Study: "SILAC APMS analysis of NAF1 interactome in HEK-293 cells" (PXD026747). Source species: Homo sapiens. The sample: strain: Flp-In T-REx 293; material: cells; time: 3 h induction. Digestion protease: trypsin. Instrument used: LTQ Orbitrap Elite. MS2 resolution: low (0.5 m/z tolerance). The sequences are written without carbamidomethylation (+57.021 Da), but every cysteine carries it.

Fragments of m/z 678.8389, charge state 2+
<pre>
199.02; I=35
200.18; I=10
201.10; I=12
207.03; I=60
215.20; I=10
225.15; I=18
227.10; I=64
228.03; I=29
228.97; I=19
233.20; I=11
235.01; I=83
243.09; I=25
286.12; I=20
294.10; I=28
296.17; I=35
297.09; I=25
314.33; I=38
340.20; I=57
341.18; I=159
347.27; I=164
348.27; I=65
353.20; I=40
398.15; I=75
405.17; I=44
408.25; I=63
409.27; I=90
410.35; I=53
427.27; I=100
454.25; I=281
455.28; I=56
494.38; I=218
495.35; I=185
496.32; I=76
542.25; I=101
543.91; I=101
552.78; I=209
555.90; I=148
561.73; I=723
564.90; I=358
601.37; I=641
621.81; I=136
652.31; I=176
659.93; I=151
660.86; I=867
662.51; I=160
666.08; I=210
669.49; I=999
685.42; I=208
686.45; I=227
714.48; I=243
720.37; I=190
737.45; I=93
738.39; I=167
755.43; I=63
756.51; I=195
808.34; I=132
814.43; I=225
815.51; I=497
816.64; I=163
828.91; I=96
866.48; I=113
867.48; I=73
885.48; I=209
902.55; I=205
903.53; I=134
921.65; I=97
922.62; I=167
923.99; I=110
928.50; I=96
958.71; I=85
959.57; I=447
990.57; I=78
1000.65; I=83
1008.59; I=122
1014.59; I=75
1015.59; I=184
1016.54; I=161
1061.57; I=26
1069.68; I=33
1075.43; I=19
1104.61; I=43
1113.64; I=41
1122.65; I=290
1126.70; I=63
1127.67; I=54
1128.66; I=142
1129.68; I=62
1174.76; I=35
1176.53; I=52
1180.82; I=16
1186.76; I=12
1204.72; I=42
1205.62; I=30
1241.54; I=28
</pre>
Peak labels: 341.18 (y2) | 398.15 (b3) | 408.25 (y6++) | 427.27 (a4) | 454.25 (y3) | 455.28 (b4) | 542.25 (b5) | 561.73 (y9++) | 601.37 (y4) | 669.49 (precursor-H2O++) | 714.48 (y5) | 738.39 (b7-H2O) | 756.51 (b7) | 815.51 (y6) | 816.64 (y6 M+1) | 885.48 (b8-H2O or y7-NH3) | 902.55 (y7) | 959.57 (y8) | 1104.61 (y9-H2O) | 1122.65 (y9) | 1176.53 (b10)
Peptide: SFYGSTLFLCR[Label:13C(6)]
ID confidence: 0.99
Calculated monoisotopic mass: 1355.6639 Da
Mass error: -0.5 ppm
Share of listed intensity explained: 43%
Backbone bonds with an ion: 9 of 10
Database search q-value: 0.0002
Neutral mass: 1355.663 Da